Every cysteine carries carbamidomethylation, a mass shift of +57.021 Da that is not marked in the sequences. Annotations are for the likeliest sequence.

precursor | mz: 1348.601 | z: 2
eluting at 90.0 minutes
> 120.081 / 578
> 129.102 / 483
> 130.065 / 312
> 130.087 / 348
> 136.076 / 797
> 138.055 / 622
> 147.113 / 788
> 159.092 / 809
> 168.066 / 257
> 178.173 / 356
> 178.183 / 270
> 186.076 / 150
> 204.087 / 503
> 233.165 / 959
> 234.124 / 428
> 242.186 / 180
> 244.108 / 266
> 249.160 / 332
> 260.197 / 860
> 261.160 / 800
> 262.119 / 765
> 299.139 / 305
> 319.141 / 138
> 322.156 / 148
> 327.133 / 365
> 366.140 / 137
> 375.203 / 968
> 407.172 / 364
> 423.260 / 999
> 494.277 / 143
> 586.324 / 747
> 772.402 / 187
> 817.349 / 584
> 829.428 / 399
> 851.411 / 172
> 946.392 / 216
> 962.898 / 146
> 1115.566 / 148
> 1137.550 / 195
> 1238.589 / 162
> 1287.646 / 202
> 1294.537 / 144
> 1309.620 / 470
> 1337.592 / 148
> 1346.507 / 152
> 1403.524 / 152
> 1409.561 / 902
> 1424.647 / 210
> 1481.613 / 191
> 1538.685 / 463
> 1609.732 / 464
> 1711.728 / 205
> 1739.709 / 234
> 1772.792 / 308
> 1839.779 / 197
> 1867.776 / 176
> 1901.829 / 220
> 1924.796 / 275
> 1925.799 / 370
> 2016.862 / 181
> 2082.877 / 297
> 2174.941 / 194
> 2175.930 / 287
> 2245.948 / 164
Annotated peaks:
147.113	y1 +K
260.197	y2 +L
423.260	y3 +Y
586.324	y4 +Y
772.402	y5 +W
829.428	y6 +G
1287.646	y11
1424.647	y12 +D[Cation:Na]
1538.685	y13 +N
1609.732	y14 +A
1772.792	y15 +Y
1901.829	y16 +E
2016.862	y17 +D
2174.941	y19 +GT
261.160	b2 +IF
375.203	b3 +N
1409.561	b12
1739.709	b16
1867.776	b17 +Q
1924.796	b18 +G
129.102	y1-H2O
130.087	y1-NH3
242.186	y2-H2O
233.165	a2
1711.728	a16
1839.779	a17
234.124	int. FN-CO
244.108	int. GW
262.119	int. FN
299.139	int. YY-CO
319.141	int. NFG
327.133	int. YY
407.172	int. GWY
120.081	F immonium
136.076	Y immonium
159.092	W immonium
1925.799	b18 isotope
2175.930	y19 isotope
Best match: IFNFGTDEYANDATSAQGWYYLK with a sodium ion in place of a proton (+21.982 Da) (unlocalised)
Confidence in the match: fairly confident

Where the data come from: Digestion was done with trypsin. Tandem mass spectra were obtained on Orbitrap Fusion Lumos by means of HCD fragmentation.